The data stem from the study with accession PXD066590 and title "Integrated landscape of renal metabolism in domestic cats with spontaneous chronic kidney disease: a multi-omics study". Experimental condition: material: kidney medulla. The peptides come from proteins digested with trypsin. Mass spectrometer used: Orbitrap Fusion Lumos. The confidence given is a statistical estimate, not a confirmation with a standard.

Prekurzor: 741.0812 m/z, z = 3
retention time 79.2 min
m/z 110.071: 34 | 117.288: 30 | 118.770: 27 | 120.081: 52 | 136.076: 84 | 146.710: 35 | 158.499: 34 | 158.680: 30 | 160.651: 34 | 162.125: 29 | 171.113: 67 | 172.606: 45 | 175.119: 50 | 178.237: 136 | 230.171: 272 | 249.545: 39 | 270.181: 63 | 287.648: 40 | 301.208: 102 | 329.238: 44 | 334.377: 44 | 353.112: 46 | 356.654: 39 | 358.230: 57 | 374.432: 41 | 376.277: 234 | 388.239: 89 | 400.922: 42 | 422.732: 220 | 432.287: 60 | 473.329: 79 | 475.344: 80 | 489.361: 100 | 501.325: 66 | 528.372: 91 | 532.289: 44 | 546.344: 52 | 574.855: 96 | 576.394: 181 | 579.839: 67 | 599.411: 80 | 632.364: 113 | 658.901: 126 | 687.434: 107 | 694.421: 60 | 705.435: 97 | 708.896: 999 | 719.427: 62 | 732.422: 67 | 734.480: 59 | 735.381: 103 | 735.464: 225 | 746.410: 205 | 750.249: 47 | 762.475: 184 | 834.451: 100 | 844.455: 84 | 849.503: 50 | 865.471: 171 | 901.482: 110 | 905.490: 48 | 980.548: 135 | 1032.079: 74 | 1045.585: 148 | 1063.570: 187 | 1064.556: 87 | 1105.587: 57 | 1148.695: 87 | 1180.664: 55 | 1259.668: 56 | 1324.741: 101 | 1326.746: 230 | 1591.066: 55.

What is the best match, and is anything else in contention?
YAGLK(tmt)PGELPTC(cam)ESLK(tmt)
Match confidence: 99%

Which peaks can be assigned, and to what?
m/z 230.171: tag ion
m/z 376.277: y_1
m/z 1063.570: y_7
m/z 762.475: b_5
m/z 576.394: y_3
m/z 865.471: y_5
m/z 1045.585: b_8
m/z 687.434: y_4-18
m/z 489.361: y_2
m/z 705.435: y_4
m/z 528.372: internal-GLK(tmt)
m/z 136.076: Y immonium
m/z 599.411: internal-AGLK(tmt)
m/z 579.839: b_9^2+
m/z 734.480: a_5
m/z 532.289: y_7^2+

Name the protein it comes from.
Phosphoglycerate mutase (PGAM2, A0ABI7X650), residues 142 to 157.